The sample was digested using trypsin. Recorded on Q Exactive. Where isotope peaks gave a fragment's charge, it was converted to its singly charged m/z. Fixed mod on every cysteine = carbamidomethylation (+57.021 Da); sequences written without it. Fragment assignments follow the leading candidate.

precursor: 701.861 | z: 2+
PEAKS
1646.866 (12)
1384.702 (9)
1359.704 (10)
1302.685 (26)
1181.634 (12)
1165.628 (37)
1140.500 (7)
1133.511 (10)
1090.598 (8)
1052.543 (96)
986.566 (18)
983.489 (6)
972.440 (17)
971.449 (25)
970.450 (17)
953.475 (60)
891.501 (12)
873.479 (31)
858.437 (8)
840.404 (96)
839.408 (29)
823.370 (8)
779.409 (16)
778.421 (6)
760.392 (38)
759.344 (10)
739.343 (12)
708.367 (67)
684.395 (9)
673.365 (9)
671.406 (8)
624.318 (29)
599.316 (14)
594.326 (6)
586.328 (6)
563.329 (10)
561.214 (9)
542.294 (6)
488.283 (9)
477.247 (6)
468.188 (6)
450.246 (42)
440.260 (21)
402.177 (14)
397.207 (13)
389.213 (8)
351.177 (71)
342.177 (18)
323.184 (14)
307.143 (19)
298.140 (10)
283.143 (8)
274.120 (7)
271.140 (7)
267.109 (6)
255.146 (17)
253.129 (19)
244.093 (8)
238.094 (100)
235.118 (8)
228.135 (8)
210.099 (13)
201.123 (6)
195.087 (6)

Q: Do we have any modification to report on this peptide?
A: Yes, the peptide has carbamylation on the N-terminus.

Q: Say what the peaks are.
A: 210.099 a2, 238.094 b2, 274.120 int(LC), 307.143 y2, 323.184 a3, 351.177 b3, 450.246 b4, 477.247 y4, 563.329 b5, 624.318 y5, 739.343 y6, 779.409 b7, 823.370 y7-NH3, 953.475 y8, 983.489 b9, 1052.543 y9, 1165.628 y10, 1302.685 y11

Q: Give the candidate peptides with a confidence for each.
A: (+43.01)-GHIVLTDFGLCK
Estimated probability: 0.90

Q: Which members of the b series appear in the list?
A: b2, b3, b4, b5, b7 and b9.

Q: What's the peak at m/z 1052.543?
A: m/z 1052.543 is labelled y9, which refers to the last 9 residues (VLTDFGLCK), charge 1+.

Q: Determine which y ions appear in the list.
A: y2, y4, y5, y6, y8, y9, y10 and y11.